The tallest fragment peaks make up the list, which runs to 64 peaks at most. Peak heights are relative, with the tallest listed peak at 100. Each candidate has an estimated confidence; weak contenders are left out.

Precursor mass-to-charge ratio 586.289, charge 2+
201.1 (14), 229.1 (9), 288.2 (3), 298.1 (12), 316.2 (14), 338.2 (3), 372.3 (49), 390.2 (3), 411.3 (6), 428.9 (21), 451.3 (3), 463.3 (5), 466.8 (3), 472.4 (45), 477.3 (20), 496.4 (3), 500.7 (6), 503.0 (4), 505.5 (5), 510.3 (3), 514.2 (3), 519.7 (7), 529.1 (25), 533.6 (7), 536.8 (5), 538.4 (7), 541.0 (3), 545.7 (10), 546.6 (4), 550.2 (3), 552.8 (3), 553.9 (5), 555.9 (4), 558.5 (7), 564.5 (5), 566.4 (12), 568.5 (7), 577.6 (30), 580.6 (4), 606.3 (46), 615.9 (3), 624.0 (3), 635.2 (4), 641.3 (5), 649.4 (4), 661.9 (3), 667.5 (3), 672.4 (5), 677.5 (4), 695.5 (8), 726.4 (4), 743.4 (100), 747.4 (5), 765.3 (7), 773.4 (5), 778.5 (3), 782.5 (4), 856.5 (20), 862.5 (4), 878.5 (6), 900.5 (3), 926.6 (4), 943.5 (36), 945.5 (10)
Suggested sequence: DLTVHESQSR
ID confidence: secure
Theoretical neutral mass: 1170.5629 Da; Share of listed intensity explained: 61%; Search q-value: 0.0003; Order not shown by the fragments: T3-V4, Q8-R10
Peak labels: 390.2: y3, 477.3: y4, 606.3: y5, 743.4: y6, 372.3: y6^2, 943.5: y8, 472.4: y8^2, 529.1: y9^2, 229.1: b2, 566.4: b5, 695.5: b6, 782.5: b7, 726.4: y6-17, 926.6: y8-17, 411.3: b4-18, 201.1: a2, 577.6: parent-18^2

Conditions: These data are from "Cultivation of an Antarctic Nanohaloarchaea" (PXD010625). Proteolysis was carried out with trypsin. Run on Orbitrap Fusion Lumos. MS2 resolution: low (0.5 m/z tolerance).